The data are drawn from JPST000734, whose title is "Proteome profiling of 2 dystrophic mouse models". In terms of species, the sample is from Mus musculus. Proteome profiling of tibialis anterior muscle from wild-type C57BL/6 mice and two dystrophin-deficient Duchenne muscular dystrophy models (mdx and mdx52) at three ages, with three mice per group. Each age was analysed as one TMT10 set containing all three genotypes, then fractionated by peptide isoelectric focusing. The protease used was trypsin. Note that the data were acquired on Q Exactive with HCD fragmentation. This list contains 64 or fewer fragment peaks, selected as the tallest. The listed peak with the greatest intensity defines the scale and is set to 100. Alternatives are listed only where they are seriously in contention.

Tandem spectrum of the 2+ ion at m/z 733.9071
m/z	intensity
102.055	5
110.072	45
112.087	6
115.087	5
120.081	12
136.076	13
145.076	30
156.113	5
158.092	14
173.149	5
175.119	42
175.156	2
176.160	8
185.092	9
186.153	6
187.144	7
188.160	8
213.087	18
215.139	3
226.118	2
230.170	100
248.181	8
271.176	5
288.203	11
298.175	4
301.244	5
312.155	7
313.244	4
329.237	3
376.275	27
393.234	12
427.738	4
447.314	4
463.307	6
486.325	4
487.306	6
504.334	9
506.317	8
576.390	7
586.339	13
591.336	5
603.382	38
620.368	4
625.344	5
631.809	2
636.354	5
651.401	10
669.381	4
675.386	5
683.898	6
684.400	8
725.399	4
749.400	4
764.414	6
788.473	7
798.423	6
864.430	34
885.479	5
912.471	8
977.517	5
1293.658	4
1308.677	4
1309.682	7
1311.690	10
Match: (+229.16)-QK(+100.02)YDITTLR
ID confidence: probable
Monoisotopic mass: 1465.7979 Da; Precursor error: +1.2 ppm; Explained intensity: 42%; Source protein: Troponin T, fast skeletal muscle (Tnnt3, Q9QZ47); Neutral mass: 1465.800 Da; Order not shown by the fragments: Q1-K2
Explained peaks: [(175.119, "y1"), (288.203, "y2"), (603.382, "y5"), (586.339, "b2"), (749.400, "b3"), (864.430, "b4"), (977.517, "b5"), (158.092, "y1-17"), (271.176, "y2-17"), (725.399, "precursor-17^2"), (112.087, "immonium R-17"), (136.076, "immonium Y"), (230.170, "intact tag")]